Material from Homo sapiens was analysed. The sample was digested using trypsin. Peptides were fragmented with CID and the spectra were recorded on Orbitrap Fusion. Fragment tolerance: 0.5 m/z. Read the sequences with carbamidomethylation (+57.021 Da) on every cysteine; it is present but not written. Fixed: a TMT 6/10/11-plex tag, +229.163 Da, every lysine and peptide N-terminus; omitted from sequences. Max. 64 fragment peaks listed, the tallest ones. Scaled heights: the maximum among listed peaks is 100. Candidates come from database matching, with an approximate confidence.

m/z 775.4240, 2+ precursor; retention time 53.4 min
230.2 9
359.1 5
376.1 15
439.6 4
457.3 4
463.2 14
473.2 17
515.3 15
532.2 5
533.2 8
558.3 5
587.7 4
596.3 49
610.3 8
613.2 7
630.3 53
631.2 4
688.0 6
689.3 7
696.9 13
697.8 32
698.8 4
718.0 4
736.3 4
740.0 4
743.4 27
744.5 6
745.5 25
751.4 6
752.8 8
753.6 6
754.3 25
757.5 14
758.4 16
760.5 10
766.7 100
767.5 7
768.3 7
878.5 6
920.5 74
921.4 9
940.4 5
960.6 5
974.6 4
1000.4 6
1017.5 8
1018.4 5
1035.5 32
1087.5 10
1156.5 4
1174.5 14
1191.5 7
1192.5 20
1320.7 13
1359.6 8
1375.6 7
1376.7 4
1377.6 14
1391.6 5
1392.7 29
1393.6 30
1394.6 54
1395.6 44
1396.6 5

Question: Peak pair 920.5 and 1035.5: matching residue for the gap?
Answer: The residue matching the gap of 115.0 is aspartate (D), residue mass 115.0.

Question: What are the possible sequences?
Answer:
1) ERDFYFSK | 99%

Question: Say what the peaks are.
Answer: precursor-H2O^2+ at 766.7 | y5 at 920.5 | b3 at 630.3 | y7^2+ at 596.3 | y6 at 1035.5 | b2 at 515.3 | y1 at 376.1 | y2 at 463.2 | b7 at 1174.5 | b6 at 1087.5 | y5 isotope at 921.4 | y3 at 610.3 | y6-H2O at 1017.5 | b3-NH3 at 613.2 | y7 at 1191.5 | b5 at 940.4 | b1 at 359.1 | b3 isotope at 631.2 | b7-H2O at 1156.5

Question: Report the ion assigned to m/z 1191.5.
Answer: The peak at m/z 1191.5 belongs to y7, i.e. the last 7 residues (RDFYFSK), charge 1+.

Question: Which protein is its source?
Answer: Microtubule-associated protein RP/EB family member 3 (MAPRE3, Q9UPY8), residues 222 to 229.

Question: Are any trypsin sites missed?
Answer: 1; cleavage was missed after R2.